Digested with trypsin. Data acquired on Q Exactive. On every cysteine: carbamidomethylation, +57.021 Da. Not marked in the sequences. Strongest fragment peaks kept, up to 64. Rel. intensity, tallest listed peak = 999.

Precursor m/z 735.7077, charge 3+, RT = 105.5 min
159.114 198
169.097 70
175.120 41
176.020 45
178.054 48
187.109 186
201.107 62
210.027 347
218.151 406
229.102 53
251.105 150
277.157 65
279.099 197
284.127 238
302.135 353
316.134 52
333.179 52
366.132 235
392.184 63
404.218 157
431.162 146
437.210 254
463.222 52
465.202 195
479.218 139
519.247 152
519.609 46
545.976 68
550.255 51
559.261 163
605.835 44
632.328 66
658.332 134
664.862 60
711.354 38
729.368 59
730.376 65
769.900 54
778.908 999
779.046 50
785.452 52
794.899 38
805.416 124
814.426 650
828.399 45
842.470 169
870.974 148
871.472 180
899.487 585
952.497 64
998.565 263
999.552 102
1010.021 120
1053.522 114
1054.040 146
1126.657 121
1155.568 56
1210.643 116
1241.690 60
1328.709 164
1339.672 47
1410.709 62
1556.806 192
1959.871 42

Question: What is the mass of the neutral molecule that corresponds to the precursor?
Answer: Take the m/z, subtract 1.00728, multiply what remains by 3, and you get 2204.101 Da.

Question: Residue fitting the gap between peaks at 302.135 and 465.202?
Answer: A gap of 163.067 fits tyrosine (Y), residue mass 163.063.

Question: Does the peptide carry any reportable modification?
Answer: Nope.

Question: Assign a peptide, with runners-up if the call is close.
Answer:
1) VSDYIAPMSDKVGPLLDADAK 0.99

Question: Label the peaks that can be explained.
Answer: a2 (159.11); b2-18 (169.10); b2 (187.11); internal-PM-28 (201.11); y2 (218.15); internal-PM (229.10); internal-DY-28 (251.11); internal-YI (277.16); internal-DY (279.10); b3-18 (284.13); b3 (302.14); internal-PMS (316.13); y3 (333.18); internal-SDY (366.13); internal-DYI (392.18); y4 (404.22); internal-PMSD (431.16); internal-DYIA (463.22); b4 (465.20); internal-SDYI (479.22); y5 (519.25); internal-PMSDK (559.26); y6 (632.33); internal-PMSDKV (658.33); y13^2 (664.86); y14^2 (730.38); y15-18^2 (769.90); y15^2 (778.91); y16-18^2 (805.42); y16^2 (814.43); y8 (842.47); y17^2 (870.97); y17^2 isotope (871.47); y9 (899.49); y18^2 (952.50); y10 (998.57); y19^2 (1010.02); y20^2 (1053.52); y11 (1126.66); y12 (1241.69); y13 (1328.71); y15 (1556.81)

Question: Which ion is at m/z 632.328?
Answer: The signal at m/z 632.328 corresponds to y6, namely the last 6 residues (LDADAK), charge 1+.